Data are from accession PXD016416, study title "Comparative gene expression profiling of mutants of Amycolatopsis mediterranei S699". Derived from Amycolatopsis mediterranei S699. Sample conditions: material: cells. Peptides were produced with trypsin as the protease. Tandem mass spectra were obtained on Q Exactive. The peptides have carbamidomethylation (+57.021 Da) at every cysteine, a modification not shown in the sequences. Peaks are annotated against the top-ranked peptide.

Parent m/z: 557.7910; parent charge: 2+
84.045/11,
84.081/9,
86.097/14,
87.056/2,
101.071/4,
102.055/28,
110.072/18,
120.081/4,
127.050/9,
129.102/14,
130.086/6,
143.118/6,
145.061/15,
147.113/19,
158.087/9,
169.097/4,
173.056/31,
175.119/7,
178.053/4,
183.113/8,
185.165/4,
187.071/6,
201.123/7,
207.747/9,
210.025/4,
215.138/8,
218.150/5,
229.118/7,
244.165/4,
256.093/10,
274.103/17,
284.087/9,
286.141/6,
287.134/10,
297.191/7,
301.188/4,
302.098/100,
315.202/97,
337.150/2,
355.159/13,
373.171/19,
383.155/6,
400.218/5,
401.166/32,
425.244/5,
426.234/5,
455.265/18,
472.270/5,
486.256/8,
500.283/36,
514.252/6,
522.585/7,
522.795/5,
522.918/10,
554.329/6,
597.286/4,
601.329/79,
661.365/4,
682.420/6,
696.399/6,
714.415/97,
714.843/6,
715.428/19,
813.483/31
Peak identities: 147.11 y1 +K, 218.15 y2 +A, 315.20 y3 +P, 500.28 y5 +GQ, 601.33 y6 +T, 714.42 y7 +L, 813.48 y8 +V, 173.06 b2 +N[Deamidated]G, 302.10 b3 +E, 401.17 b4 +V, 514.25 b5 +L, 129.10 y1-H2O, 130.09 y1-NH3, 201.12 y2-NH3, 297.19 y3-H2O, 426.23 y4-NH3, 696.40 y7-H2O, 284.09 b3-H2O, 383.16 b4-H2O, 597.29 b6-H2O, 145.06 a2, 274.10 a3, 373.17 a4, 486.26 a5, 169.10 internal PA, 187.07 internal GE, 215.14 internal LT, 229.12 internal EV, 286.14 internal GEV, 287.13 internal TGQ, 400.22 internal LTGQ, 84.05 imm(E-H2O), 84.08 imm(K-NH3), 86.10 imm(L/I), 101.07 imm(Q), 102.06 imm(E)
Match: N[Deamidated]GEVLTGQPAK (confidence 99%)
Modified residues: deamidation on N1
Calculated mass: 1113.5666 Da
Intensity explained: 79%
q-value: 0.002
Protein: Chaperone protein DnaK (dnaK, A0A9R0P7W7)
Organism: Amycolatopsis mediterranei
Measured neutral mass: 1113.567 Da
Stretches of unproven order: N1-G2, G7-Q8